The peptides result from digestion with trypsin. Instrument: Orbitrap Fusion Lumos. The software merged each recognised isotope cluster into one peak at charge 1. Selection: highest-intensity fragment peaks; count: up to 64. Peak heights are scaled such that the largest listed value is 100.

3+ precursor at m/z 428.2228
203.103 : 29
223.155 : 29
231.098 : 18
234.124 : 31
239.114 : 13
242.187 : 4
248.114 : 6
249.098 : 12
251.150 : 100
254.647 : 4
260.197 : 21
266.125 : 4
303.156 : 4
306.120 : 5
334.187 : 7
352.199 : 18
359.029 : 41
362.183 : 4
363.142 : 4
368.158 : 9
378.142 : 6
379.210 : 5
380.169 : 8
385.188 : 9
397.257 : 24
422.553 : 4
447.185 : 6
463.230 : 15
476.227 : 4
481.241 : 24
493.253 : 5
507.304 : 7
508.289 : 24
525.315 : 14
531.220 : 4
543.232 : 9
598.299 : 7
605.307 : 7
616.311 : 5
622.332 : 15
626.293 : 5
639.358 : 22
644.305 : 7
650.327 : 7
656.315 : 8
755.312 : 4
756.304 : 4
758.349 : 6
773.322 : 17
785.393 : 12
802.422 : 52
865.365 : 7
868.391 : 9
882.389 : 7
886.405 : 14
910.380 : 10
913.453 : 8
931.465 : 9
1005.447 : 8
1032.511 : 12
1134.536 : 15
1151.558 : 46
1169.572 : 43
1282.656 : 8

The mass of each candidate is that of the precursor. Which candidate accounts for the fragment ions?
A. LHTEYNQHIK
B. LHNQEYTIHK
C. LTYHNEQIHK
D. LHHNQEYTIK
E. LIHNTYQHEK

A, sequence LHTEYNQHIK. The b and y ions that match come to 14 for A, 6 for B, 5 for C, 4 for D and 1 for E.

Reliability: firm
Peaks accounted for: int. TE-CO (203.103), a2+ (223.155), int. TE (231.098), int. HT (239.114), y2-H2O+ (242.187), b2+ (251.150), y4-NH3++ (254.647), y2+ (260.197), int. QH (266.125), b3-H2O+ (334.187), b3+ (352.199), int. HTE (368.158), int. QHI (379.210), int. NQH (380.169), y3+ (397.257), b4-H2O+ (463.230), b4+ (481.241), int. NQHI (493.253), y4-H2O+ (507.304), y4-NH3+ (508.289), y4+ (525.315), int. HTEY (531.220), int. YNQH (543.232), a5+ (616.311), y5-NH3+ (622.332), b5-H2O+ (626.293), y5+ (639.358), b5+ (644.305), b6+ (758.349), y6-NH3+ (785.393), y6+ (802.422), b7-H2O+ (868.391), b7+ (886.405), y7-H2O+ (913.453), y7+ (931.465), b8-H2O+ (1005.447), y8+ (1032.511), y9-H2O+ (1151.558), y9+ (1169.572), precursor+ (1282.656)